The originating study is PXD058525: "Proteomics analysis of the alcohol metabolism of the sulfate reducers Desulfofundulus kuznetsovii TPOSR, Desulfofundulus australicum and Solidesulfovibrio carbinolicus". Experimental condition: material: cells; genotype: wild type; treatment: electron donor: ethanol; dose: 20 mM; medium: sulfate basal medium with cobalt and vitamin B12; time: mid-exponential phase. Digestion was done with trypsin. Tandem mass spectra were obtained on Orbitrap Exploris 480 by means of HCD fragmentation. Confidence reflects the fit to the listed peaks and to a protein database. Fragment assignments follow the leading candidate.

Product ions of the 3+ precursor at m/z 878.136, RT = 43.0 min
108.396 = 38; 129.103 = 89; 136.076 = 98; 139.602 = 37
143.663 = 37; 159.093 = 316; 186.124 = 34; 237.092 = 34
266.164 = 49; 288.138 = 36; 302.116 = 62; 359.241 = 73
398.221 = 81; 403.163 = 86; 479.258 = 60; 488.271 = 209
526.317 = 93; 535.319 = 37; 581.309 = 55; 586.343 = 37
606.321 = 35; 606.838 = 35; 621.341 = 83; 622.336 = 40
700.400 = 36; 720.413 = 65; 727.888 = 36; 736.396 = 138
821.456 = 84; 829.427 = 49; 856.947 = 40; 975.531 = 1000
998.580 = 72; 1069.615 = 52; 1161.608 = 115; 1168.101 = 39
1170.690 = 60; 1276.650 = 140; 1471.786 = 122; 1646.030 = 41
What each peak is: 359.241: y3 +ALR, 621.341: y5 +FD, 720.413: y6 +V, 821.456: y7 +T, 975.531: y9 +PG, 488.271: y9^2, 1161.608: y10 +W, 581.309: y10^2, 1276.650: y11 +D, 398.221: b3 +LFH, 526.317: b4 +K, 998.580: b8, 1069.615: b9 +A, 535.319: b9^2, 1170.690: b10 +T, 1471.786: b12 +WD, 736.396: b12^2, 829.427: b13^2 +W, 479.258: y9-H2O^2, 727.888: b12-NH3^2, 266.164: internal HK, 288.138: internal TW, 302.116: internal WD, 403.163: internal TWD, 136.076: immonium Y, 159.093: immonium W
Proposed sequence: LFHKPVLYATWDWPGTVFDALR, 99%
Modifications: none | Molecular formula: C129H182N30O30 | Theoretical neutral mass: 2631.3638 Da | Order not shown by the fragments: L1-H3, P5-Y8, P14-G15, F18-D19, A20-R22